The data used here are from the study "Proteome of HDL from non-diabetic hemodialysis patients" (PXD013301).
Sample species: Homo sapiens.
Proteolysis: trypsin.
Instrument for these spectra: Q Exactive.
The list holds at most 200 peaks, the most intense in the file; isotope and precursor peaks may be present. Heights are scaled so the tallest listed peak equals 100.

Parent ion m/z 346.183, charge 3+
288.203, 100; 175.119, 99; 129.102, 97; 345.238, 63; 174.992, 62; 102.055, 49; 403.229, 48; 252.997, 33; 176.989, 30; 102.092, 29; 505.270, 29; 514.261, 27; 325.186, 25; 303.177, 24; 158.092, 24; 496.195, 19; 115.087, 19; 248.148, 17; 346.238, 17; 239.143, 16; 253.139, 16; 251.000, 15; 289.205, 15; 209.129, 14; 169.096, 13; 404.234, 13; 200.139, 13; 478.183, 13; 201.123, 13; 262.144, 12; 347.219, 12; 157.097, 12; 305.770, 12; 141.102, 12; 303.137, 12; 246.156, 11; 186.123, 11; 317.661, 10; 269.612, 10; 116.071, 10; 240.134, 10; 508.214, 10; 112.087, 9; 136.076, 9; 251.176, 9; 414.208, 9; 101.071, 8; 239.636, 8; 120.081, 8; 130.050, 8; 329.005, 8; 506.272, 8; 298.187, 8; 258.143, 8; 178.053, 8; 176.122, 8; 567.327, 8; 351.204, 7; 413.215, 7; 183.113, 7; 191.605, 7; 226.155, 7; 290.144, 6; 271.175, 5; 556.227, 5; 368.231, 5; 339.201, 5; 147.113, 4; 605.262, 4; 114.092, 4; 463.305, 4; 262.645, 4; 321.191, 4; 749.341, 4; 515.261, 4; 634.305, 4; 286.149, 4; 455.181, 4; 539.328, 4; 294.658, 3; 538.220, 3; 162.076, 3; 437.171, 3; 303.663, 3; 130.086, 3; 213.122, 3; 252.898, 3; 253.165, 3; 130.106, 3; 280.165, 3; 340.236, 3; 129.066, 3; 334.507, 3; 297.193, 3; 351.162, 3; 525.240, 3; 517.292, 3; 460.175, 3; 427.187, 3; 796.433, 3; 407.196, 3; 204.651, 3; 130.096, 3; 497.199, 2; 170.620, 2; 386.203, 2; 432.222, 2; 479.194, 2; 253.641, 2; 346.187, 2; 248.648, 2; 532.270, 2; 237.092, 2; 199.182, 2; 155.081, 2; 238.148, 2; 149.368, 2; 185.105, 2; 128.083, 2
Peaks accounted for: no ion series assigned
Candidate: no reliable match